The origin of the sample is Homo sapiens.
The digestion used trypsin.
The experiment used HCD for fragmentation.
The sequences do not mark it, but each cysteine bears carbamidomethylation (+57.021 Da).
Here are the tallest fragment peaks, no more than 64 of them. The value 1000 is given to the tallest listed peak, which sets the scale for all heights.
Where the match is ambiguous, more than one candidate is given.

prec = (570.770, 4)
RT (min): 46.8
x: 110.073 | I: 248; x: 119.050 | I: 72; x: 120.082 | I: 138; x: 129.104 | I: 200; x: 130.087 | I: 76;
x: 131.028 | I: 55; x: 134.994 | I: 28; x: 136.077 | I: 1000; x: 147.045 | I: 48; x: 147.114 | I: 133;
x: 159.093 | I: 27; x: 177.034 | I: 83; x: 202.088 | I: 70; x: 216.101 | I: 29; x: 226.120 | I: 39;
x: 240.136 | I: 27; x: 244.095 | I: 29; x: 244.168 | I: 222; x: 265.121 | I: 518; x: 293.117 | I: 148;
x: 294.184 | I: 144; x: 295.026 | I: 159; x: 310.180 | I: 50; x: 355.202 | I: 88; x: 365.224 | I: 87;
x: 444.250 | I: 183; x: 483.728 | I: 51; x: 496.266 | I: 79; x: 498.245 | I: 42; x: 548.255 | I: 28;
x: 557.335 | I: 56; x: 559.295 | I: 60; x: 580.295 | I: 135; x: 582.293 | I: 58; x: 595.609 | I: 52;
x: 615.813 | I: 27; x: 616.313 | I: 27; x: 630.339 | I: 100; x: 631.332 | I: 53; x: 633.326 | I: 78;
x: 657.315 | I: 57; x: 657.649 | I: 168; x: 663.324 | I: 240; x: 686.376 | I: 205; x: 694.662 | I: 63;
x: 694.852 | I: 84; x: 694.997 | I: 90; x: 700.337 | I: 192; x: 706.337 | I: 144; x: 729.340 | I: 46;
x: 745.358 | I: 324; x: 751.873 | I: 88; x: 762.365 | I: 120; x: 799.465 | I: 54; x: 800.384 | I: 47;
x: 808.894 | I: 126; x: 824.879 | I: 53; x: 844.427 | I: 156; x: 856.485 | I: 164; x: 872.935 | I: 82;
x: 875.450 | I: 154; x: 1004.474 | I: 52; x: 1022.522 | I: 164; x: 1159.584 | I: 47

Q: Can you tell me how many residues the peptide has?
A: 19 residues.

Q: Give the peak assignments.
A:
* 147.114 = y1+
* 294.184 = y2+
* 365.224 = y3+
* 496.266 = y4+
* 633.326 = y5+
* 762.365 = y6+
* 875.450 = y7+
* 1022.522 = y8+
* 1159.584 = y9+
* 580.295 = y9++
* 615.813 = y10++
* 694.852 = y12++
* 751.873 = y13++
* 808.894 = y14++
* 872.935 = y15++
* 582.293 = y15+++
* 663.324 = y17+++
* 706.337 = y18+++
* 293.117 = b2+
* 595.609 = b15+++
* 129.104 = y1-H2O+
* 130.087 = y1-NH3+
* 800.384 = y14-NH3++
* 265.121 = a2+
* 216.101 = EN-CO internal
* 244.095 = EN internal
* 110.073 = H immonium
* 120.082 = F immonium
* 136.077 = Y immonium
* 616.313 = y10++ isotope

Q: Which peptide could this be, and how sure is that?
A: YENEKNNGTAHFLEHMAFK
How sure: confident, 99%

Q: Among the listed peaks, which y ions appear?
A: y1, y2, y3, y4, y5, y6, y7, y8, y9, y10, y12, y13, y14, y15, y17 and y18.

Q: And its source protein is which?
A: Mitochondrial-processing peptidase subunit beta (PMPCB, O75439), residues 91 to 109.